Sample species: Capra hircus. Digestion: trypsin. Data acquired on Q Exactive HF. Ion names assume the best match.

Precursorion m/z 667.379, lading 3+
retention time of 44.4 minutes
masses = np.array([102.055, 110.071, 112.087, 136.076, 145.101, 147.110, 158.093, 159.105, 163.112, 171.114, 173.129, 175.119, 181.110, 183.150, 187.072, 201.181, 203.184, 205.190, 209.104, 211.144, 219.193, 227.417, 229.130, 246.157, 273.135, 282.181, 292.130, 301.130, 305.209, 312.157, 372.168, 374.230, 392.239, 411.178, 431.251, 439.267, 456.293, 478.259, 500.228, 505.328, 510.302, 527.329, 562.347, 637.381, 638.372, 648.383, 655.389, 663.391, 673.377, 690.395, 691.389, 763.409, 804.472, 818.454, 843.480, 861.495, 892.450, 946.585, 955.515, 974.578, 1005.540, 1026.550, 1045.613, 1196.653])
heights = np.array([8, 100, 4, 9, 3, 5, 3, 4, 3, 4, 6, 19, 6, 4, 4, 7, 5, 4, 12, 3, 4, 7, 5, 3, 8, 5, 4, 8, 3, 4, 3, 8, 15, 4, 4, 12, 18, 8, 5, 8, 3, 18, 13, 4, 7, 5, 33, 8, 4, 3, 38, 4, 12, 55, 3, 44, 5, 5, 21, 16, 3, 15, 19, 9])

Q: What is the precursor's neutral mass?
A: Neutral mass = 3 × (m/z − 1.00728) = 1999.115 Da.

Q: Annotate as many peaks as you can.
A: 175.119 y1+ +R; 246.157 y2+ +A; 456.293 y4+ +PL; 527.329 y5+ +A; 655.389 y6+ +Q; 818.454 y7+ +Y; 955.515 y8+ +H; 478.259 y8++; 1026.550 y9+ +A; 1196.653 y11+ +GL; 392.239 b1+ +(+304.21)-S; 505.328 b2+ +L; 562.347 b3+ +G; 691.389 b4+ +E; 804.472 b5+ +L; 861.495 b6+ +G; 974.578 b7+ +L; 1045.613 b8+ +A; 673.377 b10++ +HY; 158.093 y1-NH3+; 229.130 y2-NH3+; 439.267 y4-NH3+; 510.302 y5-NH3+; 638.372 y6-NH3+; 843.480 b6-H2O+; 946.585 a7+; 171.114 internal LG; 181.110 internal AH-CO; 183.150 internal PL-CO; 187.072 internal GE; 209.104 internal AH; 211.144 internal PL; 273.135 internal HY-CO; 282.181 internal APL; 292.130 internal YQ; 301.130 internal HY; 372.168 internal AHY; 500.228 internal AHYQ; 102.055 Imm-E; 110.071 Imm-H; 112.087 Imm-R-NH3; 136.076 Imm-Y

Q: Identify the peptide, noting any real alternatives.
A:
1) (+304.21)-SLGELGLAHYQAPLAR (confident)